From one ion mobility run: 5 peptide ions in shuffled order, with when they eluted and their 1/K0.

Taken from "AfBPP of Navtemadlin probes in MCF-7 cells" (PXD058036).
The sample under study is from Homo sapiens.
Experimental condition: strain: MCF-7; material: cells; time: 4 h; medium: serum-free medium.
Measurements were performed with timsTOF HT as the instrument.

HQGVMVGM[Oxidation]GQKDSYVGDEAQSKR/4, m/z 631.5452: 5.2 min, 1/K0 0.909
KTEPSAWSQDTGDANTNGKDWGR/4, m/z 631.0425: 7.2 min, 1/K0 0.873
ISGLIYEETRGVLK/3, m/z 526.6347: 13.4 min, 1/K0 0.861
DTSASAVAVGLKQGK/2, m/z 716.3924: 7.0 min, 1/K0 1.044
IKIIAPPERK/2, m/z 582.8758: 6.5 min, 1/K0 0.897